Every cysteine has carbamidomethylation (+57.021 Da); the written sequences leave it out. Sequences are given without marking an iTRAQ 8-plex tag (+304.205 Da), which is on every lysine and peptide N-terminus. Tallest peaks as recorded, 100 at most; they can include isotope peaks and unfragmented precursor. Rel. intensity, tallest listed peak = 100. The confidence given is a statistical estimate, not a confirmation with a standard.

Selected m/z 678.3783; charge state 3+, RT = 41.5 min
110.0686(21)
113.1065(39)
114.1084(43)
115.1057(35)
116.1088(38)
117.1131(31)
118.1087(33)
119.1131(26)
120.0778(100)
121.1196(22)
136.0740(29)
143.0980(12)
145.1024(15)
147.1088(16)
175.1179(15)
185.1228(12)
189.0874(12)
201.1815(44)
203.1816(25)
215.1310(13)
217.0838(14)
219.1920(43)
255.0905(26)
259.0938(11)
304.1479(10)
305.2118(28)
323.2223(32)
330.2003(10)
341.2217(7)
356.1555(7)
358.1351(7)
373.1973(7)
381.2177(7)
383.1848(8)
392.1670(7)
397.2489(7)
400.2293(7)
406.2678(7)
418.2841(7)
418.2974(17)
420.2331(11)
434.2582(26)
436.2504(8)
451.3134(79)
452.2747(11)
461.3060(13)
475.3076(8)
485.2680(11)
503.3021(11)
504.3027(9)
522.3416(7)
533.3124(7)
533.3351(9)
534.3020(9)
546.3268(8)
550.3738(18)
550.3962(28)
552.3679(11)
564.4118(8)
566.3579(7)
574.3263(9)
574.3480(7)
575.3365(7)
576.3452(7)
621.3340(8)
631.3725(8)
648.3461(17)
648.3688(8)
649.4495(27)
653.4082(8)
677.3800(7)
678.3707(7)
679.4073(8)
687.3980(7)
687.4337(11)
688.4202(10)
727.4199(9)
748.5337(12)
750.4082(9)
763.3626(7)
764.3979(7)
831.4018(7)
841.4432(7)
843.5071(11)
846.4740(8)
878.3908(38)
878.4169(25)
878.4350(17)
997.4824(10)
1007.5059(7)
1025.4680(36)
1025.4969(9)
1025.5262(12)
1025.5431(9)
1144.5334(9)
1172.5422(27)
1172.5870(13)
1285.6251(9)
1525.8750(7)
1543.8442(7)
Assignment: EVDN[+0.9840]DFFLVVVK (0.95)
Elemental formula: C81[13C]14H149N19[15N]2O27
Error: -10.4 ppm
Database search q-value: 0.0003
Measured neutral mass: 2032.113 Da
Ion assignments: 451.3134 = y1, 114.1084 = reporter, 113.1065 = reporter, 116.1088 = reporter, 1025.4680 = b6, 115.1057 = reporter, 118.1087 = reporter, 117.1131 = reporter, 305.2118 = whole tag, 550.3962 = y2, 1172.5422 = b7, 649.4495 = y3, 434.2582 = b1, 119.1131 = reporter, 878.4169 = b5, 121.1196 = reporter, 648.3461 = b3, 748.5337 = y4, 997.4824 = a6, 1285.6251 = b8, 406.2678 = a1, 763.3626 = b4

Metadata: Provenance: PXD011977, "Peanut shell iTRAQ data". Sample source (organism): Arachis hypogaea. The sample was digested using trypsin. Acquisition instrument: TripleTOF 5600.